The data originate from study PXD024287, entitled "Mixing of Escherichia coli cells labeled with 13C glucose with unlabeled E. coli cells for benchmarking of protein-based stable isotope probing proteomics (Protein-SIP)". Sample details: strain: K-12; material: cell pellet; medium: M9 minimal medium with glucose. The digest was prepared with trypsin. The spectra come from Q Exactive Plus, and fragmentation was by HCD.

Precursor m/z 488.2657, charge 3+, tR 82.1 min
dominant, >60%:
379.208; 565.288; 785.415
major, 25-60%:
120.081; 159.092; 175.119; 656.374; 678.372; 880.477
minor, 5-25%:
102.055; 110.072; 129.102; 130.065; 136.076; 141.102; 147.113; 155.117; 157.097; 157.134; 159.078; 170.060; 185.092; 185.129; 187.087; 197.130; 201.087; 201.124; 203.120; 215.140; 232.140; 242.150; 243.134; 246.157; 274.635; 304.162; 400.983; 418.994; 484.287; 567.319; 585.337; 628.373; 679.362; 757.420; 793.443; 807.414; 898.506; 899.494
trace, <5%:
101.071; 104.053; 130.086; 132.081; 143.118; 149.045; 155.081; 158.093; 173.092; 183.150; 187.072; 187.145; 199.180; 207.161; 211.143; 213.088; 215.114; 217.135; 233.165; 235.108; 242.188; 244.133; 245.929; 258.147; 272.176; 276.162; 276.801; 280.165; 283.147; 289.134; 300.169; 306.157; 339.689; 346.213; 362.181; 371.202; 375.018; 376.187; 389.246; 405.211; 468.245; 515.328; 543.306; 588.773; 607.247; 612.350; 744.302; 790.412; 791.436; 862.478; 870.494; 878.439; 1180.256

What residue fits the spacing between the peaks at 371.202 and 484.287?
Taking the difference yields 113.085, in agreement with leucine or isoleucine (L/I), residue mass 113.084.

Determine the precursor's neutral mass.
With 1.00728 as the proton mass, (m/z − 1.00728) × 3 = 1461.775 Da.

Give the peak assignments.
175.119  y1 +R
232.140  y2 +G
379.208  y3 +F
565.288  y4 +W
283.147  y4(2+)
678.372  y5 +I
339.689  y5(2+)
807.414  y6 +E
371.202  b3 +VRD
484.287  b4 +L
585.337  b5 +T
656.374  b6 +A
785.415  b7 +E
898.506  b8 +I
158.093  y1-17
215.114  y2-17
362.181  y3-17
274.635  y4-17(2+)
120.081  b2-17(2+)
567.319  b5-18
628.373  a6
757.420  a7
155.081  int(TA-18)
173.092  int(TA)
187.145  int(LT-28)
197.130  int(LT-18)
201.087  int(AE)
215.140  int(LT)
243.134  int(EI)
272.176  int(IW-28)
300.169  int(IW)
102.055  immonium E
159.092  immonium W

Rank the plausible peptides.
VRDLTAEIWFGR - 0.99

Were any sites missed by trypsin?
The count is 1, after R2.

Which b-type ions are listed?
b3, b4, b5, b6, b7 and b8.